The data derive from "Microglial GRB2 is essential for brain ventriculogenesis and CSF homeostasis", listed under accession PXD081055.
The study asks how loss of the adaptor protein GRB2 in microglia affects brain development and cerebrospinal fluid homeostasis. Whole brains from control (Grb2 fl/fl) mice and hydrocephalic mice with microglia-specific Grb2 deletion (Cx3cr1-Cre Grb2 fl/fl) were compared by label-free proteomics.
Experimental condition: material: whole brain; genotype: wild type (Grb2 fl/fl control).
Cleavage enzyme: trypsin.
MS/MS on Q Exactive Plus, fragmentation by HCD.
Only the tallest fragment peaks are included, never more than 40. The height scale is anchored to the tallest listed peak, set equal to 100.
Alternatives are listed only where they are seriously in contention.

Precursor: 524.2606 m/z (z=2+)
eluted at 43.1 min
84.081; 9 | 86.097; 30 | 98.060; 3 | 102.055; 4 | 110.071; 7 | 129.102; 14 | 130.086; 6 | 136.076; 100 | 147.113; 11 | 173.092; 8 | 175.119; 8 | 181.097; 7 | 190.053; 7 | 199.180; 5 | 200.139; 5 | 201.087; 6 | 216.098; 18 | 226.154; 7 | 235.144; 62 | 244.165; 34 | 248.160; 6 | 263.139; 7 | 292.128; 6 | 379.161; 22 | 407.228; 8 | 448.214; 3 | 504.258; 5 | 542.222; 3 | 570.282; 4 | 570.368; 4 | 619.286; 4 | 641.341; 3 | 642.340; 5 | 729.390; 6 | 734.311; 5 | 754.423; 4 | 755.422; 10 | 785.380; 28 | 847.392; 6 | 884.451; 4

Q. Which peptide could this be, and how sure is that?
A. YVSQYYPK
Estimated confidence: very strong

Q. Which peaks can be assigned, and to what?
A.
immonium Y	136.076
a2+	235.144
y2+	244.165
y6+	785.380
internal SQY	379.161
internal SQ	216.098
y1-H2O+	129.102
y1+	147.113
immonium K-NH3	84.081
y3+	407.228
b2+	263.139
y2-H2O+	226.154
internal QY	292.128
y1-NH3+	130.086
y7+	884.451
internal SQYY	542.222
Likely co-fragmented peptide: AELDDTPMR (2+), giving y1+ 175.119, b2+ 201.087, y4+ 504.258, y5+ 619.286, y6+ 734.311, y7+ 847.392